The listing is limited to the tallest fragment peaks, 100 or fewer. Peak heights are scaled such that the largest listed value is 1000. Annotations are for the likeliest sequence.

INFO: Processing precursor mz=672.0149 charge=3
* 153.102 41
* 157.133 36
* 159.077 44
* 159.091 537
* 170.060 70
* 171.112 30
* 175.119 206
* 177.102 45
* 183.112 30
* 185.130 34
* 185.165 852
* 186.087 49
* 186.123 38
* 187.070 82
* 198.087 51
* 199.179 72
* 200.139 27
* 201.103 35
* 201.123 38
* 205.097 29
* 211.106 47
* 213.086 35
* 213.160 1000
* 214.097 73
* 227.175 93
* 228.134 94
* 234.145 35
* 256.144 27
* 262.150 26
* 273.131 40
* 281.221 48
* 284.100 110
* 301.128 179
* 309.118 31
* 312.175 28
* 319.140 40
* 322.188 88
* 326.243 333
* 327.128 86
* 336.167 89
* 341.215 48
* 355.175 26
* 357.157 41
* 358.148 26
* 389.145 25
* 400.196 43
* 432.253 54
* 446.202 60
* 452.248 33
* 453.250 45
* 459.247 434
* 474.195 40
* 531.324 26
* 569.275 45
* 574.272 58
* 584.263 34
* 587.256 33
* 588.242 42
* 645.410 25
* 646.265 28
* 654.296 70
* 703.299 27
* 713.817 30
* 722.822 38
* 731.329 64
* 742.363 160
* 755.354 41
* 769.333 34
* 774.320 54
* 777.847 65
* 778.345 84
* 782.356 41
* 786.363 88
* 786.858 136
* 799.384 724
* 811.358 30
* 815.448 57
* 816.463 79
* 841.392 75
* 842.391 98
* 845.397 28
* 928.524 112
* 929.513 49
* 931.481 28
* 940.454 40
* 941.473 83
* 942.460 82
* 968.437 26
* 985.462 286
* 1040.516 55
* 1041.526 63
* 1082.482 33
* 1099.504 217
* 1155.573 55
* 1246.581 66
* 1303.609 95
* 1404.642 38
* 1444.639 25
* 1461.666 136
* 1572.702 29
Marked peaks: 175.12: y_1 +R, 322.19: y_2 +F, 459.25: y_3 +H, 574.27: y_4 +D, 336.17: y_5++ +P, 742.36: y_6 +A, 799.38: y_7 +G, 400.20: y_7++, 985.46: y_8 +W, 1099.50: y_9 +N, 1246.58: y_10 +F, 1303.61: y_11 +G, 1404.64: y_12 +T, 1461.67: y_13 +G, 731.33: y_13++, 213.16: b_2 +VL, 326.24: b_3 +L, 654.30: y_5-NH3, 782.36: y_7-NH3, 968.44: y_8-NH3, 1082.48: y_9-NH3, 1444.64: y_13-NH3, 722.82: y_13-NH3++, 1572.70: y_14-NH3, 786.36: y_14-H2O++, 786.86: y_14-NH3++, 185.17: a_2, 159.08: internal-GT, 177.10: internal-GF-CO, 186.09: internal-QG, 199.18: internal-LL-CO, 200.14: internal-VQ-CO, 205.10: internal-GF, 213.09: internal-PD, 227.18: internal-LL, 228.13: internal-VQ, 301.13: internal-NW, 319.14: internal-GFN, 341.22: internal-LVQ, 358.15: internal-NWG, 159.09: W immonium
Peptide candidates:
- VLLVQGTGFNWGAPDHFR (confidence 0.99)
PTMs: none; Error: +0.4 ppm; From protein: alanine transaminase (aatA, Q1LLY0); Protein positions: 405-422; Species: Cupriavidus metallidurans

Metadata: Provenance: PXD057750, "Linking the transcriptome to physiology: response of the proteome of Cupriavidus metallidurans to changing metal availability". The specimen is from Cupriavidus metallidurans CH34. Recorded for this sample: medium: Tris-buffered mineral salt medium with sodium gluconate. The protease here was trypsin. Tandem mass spectra were obtained on Orbitrap Exploris 480 by means of HCD fragmentation.